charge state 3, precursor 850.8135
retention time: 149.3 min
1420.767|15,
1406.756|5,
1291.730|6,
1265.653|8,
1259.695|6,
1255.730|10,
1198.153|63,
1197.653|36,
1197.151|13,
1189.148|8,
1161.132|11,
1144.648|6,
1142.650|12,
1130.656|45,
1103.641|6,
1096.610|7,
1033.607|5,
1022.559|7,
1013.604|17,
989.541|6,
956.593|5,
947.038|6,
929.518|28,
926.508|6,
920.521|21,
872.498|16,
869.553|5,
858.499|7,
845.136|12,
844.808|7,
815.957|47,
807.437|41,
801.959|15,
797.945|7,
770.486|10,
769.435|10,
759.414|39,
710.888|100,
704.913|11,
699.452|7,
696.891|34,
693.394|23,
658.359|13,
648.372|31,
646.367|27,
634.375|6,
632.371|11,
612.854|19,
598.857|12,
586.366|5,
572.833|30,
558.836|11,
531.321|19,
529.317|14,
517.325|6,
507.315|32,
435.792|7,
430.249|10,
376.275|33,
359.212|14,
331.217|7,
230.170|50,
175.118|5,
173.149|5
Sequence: (tmt)-EAVEK(tmt)EFEPLLNWMK(tmt)
Confidence: 99%
Chemical formula: C110[13C]12H191N22[15N]3O31S
Calculated mass: 2549.4172 Da
Mass error: +0.6 ppm
Intensity explained: 60%
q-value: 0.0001
From protein: Histidine kinase/HSP90-like ATPase domain-containing protein (HSP90B1, A0ABI7Y6C6)
Measured neutral mass: 2549.419 Da
Order taken from the database: K5-E6
Peak identities: 230.17: intact tag | 331.22: a1 | 359.21: b1 | 376.28: y1 | 430.25: b2 | 507.32: y2 | 529.32: b3 | 572.83: b6 2+ | 634.38: internal-K(tmt)EF | 646.37: b7 2+ | 658.36: b4 | 693.39: y3 | 710.89: b8 2+ | 759.41: b9 2+ | 807.44: y4 | 815.96: b10 2+ | 844.81: parent-H2O 3+ | 845.14: parent-NH3 3+ | 872.50: b11 2+ | 920.52: y5 | 929.52: b12 2+ | 947.04: y11 2+ | 1022.56: b13 2+ | 1033.61: y6 | 1096.61: y14 2+ | 1130.66: y7 | 1259.70: y8 | 1291.73: b7 | 1406.76: y9 | 1420.77: b8

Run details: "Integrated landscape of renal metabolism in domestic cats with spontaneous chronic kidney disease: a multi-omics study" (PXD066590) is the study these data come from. Sample from Felis catus. The sample: material: kidney cortex. enzyme=trypsin. The spectra were recorded on Orbitrap Fusion Lumos.